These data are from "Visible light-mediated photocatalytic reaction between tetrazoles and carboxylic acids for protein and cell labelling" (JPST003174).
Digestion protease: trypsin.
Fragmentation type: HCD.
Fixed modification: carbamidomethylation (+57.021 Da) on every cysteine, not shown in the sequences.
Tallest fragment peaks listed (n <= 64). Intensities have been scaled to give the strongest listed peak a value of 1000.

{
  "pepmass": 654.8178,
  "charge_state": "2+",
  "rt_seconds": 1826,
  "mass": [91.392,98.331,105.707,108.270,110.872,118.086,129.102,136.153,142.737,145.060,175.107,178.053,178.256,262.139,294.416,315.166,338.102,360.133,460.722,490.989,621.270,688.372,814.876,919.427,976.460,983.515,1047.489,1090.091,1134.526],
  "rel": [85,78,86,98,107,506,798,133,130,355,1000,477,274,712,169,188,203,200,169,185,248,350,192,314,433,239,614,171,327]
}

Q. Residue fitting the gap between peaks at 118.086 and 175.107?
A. Delta = 57.021; match: glycine (G) (residue mass 57.021).

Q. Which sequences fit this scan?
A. IKDAM(+15.99)ICAGASGV
Confidence: almost certain, 98%

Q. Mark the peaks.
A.
ion	m/z
y1	118.086
internal-SG	145.060
y2	175.107
y3	262.139
y4-H2O	315.166
internal-CAGA	360.133
y7	621.270
b6	688.372
b8	919.427
b9	976.460
b10	1047.489
b11	1134.526

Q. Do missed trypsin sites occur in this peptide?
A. Yes, 1: after K2.

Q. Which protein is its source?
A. Chymotrypsinogen A (P00766, Bos taurus), residues 176 to 188; number of other genes with the same peptide: 1.

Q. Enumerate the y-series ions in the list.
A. y1, y2, y3 and y7.